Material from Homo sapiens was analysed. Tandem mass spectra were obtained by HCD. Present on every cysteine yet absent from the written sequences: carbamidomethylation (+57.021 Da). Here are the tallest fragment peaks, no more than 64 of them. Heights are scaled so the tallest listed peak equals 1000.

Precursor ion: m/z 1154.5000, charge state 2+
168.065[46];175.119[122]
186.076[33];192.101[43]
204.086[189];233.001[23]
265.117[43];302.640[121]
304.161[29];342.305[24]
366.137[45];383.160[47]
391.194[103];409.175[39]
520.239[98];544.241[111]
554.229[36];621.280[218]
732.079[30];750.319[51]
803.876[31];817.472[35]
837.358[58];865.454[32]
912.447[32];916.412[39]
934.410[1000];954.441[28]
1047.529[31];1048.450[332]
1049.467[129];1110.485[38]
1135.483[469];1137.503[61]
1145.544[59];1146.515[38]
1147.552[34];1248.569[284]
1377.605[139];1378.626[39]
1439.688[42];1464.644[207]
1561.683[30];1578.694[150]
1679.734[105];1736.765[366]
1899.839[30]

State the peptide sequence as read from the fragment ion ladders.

The precursor at m/z 1154.5000 with charge 2+ has a neutral mass of 2306.985 Da.

y series read C-terminus first; origin at water plus a proton (19.018):
y1 175.119: +156.101 = R
y2 304.161: +129.042 = E
y3 391.194: +87.033 = S
y4 520.239: +129.045 = E
y5 621.280: +101.041 = T
y6 750.319: +129.039 = E
y7 837.358: +87.039 = S
y8 934.410: +97.052 = P
y9 1048.450: +114.040 = N
y10 1135.483: +87.033 = S
y11 1248.569: +113.086 = L/I
y12 1377.605: +129.036 = E
y13 1464.644: +87.039 = S
y14 1578.694: +114.050 = N
y15 1679.734: +101.040 = T
y16 1736.765: +57.031 = G
y17 1899.839: +163.074 = Y
From the final y ion to the full peptide (MH+): 408.15 = an unread stretch

The b series goes from the N-terminus, and its starting value is a proton (1.007):
b2 265.117: +264.110 = perhaps T + Y (order unknown)
b4 409.175: +144.058 = perhaps G + S (order unknown)

Putting the steps together: [gap 264.110][gap 144.058]YGTNSELSNPSETESER. This is not a full sequence. L stands for leucine or isoleucine, which have the same mass.

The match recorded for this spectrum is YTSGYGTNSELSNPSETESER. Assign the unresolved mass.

264.110 Da is YT, whose residues add up to 264.111.
144.058 Da is SG, whose residues add up to 144.053.
Calculated mass 2306.977 Da; observed 2306.985 Da.

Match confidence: high
Assigned peaks: 175.119: y1, 265.117: b2, 304.161: y2, 391.194: y3, 409.175: b4, 520.239: y4, 554.229: b5-H2O, 621.280: y5, 750.319: y6, 837.358: y7, 916.412: y8-H2O, 934.410: y8, 1048.450: y9, 1135.483: y10, 1248.569: y11, 1377.605: y12, 1464.644: y13, 1561.683: y14-NH3, 1578.694: y14, 1679.734: y15, 1736.765: y16, 1899.839: y17